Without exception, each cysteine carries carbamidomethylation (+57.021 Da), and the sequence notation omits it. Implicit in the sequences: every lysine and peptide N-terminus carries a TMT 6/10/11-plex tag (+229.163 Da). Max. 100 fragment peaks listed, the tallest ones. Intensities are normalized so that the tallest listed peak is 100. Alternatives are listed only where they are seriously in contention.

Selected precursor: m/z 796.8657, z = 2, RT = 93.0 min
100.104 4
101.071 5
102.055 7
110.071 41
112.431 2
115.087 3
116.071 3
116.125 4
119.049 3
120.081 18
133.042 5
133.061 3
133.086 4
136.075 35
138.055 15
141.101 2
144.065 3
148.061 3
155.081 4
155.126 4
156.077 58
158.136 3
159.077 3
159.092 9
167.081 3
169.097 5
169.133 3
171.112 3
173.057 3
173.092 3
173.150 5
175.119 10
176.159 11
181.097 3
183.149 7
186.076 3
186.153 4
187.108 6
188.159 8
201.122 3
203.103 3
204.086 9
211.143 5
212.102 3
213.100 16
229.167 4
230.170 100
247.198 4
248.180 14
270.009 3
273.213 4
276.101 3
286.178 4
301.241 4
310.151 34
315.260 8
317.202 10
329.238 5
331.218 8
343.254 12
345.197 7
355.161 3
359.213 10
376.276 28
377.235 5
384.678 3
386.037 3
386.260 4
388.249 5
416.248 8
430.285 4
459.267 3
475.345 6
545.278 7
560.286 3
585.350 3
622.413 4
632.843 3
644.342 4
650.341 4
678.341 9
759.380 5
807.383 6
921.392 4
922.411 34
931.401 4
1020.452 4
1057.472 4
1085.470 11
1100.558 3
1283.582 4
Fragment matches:
- 156.077: y1
- 213.100: y2
- 310.151: y3
- 416.248: b1
- 678.341: b3
- 807.383: b4
- 922.411: b5
- 1085.470: b6
- 1283.582: b8
- 388.249: a1
- 650.341: a3
- 102.055: immonium E
- 110.071: immonium H
- 120.081: immonium F
- 136.075: immonium Y
- 159.092: immonium W
- 230.170: tag ion
Candidates, best first:
1. WFDEDYPTPGH (0.99)
Elemental formula: C72[13C]4H98N15[15N]O22
Monoisotopic mass: 1591.7146 Da
Precursor mass error: +1.4 ppm
Bonds covered: 8 of 10
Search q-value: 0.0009
Species: Equus caballus
Measured neutral mass: 1591.717 Da

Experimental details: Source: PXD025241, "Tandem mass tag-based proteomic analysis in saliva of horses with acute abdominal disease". Sample organism: Equus caballus. Proteins were proteolysed with trypsin. Instrument: Q Exactive Plus.